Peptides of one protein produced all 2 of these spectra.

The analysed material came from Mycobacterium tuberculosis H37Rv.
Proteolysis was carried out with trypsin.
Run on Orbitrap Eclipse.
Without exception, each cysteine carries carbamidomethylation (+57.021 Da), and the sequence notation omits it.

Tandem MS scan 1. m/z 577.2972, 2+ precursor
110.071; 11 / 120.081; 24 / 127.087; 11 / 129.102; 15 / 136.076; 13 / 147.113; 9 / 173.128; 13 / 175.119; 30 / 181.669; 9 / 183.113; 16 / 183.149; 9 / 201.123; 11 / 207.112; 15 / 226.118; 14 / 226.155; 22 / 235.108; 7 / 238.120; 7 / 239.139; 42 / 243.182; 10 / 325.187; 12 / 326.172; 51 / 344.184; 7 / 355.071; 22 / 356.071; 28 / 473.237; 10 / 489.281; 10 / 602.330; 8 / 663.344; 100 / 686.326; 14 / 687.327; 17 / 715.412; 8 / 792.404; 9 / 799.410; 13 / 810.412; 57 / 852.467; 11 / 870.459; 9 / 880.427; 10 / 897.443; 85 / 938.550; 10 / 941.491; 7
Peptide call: (ac)-TISFSSSNLR
How sure: 0.99
Other possibilities: nothing close
Fragment ions:
110.071; 11 <?> / 120.081; 24 <immonium F> / 127.087; 11 <?> / 129.102; 15 <?> / 136.076; 13 <?> / 147.113; 9 <?> / 173.128; 13 <internal-IS-28> / 175.119; 30 <y1> / 181.669; 9 <?> / 183.113; 16 <internal-IS-18> / 183.149; 9 <?> / 201.123; 11 <internal-IS> / 207.112; 15 <internal-SF-28> / 226.118; 14 <?> / 226.155; 22 <?> / 235.108; 7 <internal-SF> / 238.120; 7 <?> / 239.139; 42 <b2-18> / 243.182; 10 <?> / 325.187; 12 <?> / 326.172; 51 <b3-18> / 344.184; 7 <b3> / 355.071; 22 <?> / 356.071; 28 <?> / 473.237; 10 <b4-18> / 489.281; 10 <y4> / 602.330; 8 <?> / 663.344; 100 <y6> / 686.326; 14 <?> / 687.327; 17 <?> / 715.412; 8 <?> / 792.404; 9 <y7-18> / 799.410; 13 <?> / 810.412; 57 <y7> / 852.467; 11 <?> / 870.459; 9 <?> / 880.427; 10 <y8-17> / 897.443; 85 <y8> / 938.550; 10 <?> / 941.491; 7 <?>

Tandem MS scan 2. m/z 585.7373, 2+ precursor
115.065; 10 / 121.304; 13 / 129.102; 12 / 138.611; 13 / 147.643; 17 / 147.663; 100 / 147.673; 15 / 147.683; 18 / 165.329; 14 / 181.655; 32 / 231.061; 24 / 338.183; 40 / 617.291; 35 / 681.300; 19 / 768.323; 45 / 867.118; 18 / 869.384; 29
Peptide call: DDATSGNGDYR
How sure: 0.99
Other possibilities: nothing close
Fragment ions:
115.065; 10 <?> / 121.304; 13 <?> / 129.102; 12 <?> / 138.611; 13 <?> / 147.643; 17 <?> / 147.663; 100 <?> / 147.673; 15 <?> / 147.683; 18 <?> / 165.329; 14 <?> / 181.655; 32 <?> / 231.061; 24 <b2> / 338.183; 40 <y2> / 617.291; 35 <?> / 681.300; 19 <y6> / 768.323; 45 <y7> / 867.118; 18 <?> / 869.384; 29 <y8>

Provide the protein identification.
Possible transcriptional regulatory protein (Rv0348, O06299).

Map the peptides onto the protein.
TISFSSSNLR (2-11), DDATSGNGDYR (12-22).

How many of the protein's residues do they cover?
They cover 21 of 217 residues (10%).